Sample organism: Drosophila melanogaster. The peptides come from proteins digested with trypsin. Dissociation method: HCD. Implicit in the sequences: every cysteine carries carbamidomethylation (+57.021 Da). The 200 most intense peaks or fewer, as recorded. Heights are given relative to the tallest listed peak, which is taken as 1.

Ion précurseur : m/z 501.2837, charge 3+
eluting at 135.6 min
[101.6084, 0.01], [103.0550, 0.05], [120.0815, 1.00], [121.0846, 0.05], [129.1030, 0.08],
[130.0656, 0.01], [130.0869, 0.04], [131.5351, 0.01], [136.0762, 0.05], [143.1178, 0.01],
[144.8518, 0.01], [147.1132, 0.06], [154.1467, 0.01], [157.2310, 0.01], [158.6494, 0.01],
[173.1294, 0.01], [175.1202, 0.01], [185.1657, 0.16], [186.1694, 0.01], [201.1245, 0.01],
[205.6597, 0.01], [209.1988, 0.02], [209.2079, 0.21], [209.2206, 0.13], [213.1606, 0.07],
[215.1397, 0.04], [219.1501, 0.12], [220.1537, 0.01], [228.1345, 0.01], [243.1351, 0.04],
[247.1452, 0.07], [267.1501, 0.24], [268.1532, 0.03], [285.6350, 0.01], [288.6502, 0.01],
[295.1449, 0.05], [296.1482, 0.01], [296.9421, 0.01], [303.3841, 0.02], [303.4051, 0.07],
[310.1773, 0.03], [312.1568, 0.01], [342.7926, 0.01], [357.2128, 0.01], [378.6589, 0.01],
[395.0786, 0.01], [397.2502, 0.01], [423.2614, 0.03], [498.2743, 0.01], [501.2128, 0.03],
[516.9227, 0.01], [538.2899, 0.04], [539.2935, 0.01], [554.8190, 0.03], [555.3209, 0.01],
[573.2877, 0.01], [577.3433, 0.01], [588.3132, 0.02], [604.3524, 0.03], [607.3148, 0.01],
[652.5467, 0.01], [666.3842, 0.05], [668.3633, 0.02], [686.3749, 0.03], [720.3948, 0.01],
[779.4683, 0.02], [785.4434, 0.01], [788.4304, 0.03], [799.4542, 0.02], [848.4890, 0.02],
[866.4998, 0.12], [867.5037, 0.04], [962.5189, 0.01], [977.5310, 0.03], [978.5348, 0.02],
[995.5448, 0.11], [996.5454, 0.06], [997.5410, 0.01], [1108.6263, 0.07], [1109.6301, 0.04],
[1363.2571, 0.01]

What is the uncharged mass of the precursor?
1500.829 Da [(m/z − 1.00728) × 3].

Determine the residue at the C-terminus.
Lysine, i.e. K.

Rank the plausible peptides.
FFVLESLKDLYK
Confidence in the match: secure, 99%
Close rivals: none in contention

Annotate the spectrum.
ion	m/z
y1	147.1132
y2	310.1773
y3	423.2614
y4	538.2899
y5	666.3842
y6	779.4683
y7	866.4998
y8	995.5448
y8++	498.2743
y9	1108.6263
y9++	554.8190
y10++	604.3524
b2	295.1449
y1-H2O	129.1030
y1-NH3	130.0869
y7-H2O	848.4890
y8-H2O	977.5310
a2	267.1501
internal SL-CO	173.1294
internal VL-CO	185.1657
internal SL	201.1245
internal VL	213.1606
internal LE-CO	215.1397
internal FV-CO	219.1501
internal LE	243.1351
internal FV	247.1452
internal LKD	357.2128
imm. F	120.0815
imm. Y	136.0762
imm. F iso1	121.0846
internal VL-CO iso1	186.1694
internal FV-CO iso1	220.1537
a2 iso1	268.1532
b2 iso1	296.1482
y4 iso1	539.2935
y9++ iso1	555.3209
y7 iso1	867.5037
y8-H2O iso1	978.5348
y8 iso1	996.5454
y8 iso2	997.5410
y9 iso1	1109.6301